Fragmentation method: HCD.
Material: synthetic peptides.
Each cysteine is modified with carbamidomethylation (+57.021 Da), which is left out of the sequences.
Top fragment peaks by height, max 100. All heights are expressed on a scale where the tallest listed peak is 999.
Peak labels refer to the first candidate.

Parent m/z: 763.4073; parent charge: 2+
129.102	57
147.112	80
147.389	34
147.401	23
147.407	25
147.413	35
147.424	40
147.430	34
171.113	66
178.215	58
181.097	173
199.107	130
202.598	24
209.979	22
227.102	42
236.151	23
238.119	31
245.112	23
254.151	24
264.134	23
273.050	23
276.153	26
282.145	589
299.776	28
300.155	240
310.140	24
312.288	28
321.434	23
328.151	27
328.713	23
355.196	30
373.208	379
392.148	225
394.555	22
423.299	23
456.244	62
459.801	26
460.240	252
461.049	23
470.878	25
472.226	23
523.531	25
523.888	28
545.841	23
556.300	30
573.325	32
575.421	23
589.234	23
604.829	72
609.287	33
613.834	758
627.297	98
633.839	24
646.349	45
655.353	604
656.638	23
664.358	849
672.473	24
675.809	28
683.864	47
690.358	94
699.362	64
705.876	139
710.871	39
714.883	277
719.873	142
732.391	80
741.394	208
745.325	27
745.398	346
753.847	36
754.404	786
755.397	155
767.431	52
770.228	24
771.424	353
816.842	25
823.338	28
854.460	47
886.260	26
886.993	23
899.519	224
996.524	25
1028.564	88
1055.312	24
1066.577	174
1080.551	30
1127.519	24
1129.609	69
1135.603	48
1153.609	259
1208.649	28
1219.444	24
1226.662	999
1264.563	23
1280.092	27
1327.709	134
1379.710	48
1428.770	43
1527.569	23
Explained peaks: {"y1 +K": 147.112, "y2 +E": 276.153, "y3 +P": 373.208, "y4 +S": 460.240, "y5 +I": 573.325, "y7 +PT": 771.424, "y8 +K": 899.519, "y9 +E": 1028.564, "y10 +T": 1129.609, "y11 +P": 1226.662, "y11++": 613.834, "y12 +T": 1327.709, "y12++": 664.358, "y13++ +T": 714.883, "b2 +PT": 199.107, "b3 +T": 300.155, "b6 +PTE": 627.297, "b7 +K": 755.397, "b10 +PTI": 1066.577, "b11 +S": 1153.609, "b13 +PE": 1379.710, "b13++": 690.358, "y1-H2O": 129.102, "y3-H2O": 355.196, "y5-NH3": 556.300, "y11-H2O": 1208.649, "y11-H2O++": 604.829, "y12-H2O++": 655.353, "y13-H2O++": 705.876, "b2-H2O": 181.097, "b3-H2O": 282.145, "b6-H2O": 609.287, "b11-H2O": 1135.603, "a2": 171.113, "prec-H2O++": 754.404, "int. PE": 227.102, "int. PTE-H2O": 310.140, "int. PTE": 328.151, "int. PTEK": 456.244}
Leading candidate: PTTPTEKPTISPEK, probability 0.99
Monoisotopic mass: 1524.8035 Da | Matched intensity: 76% | Observed mass: 1524.800 Da | Stretches of unproven order: P8-T9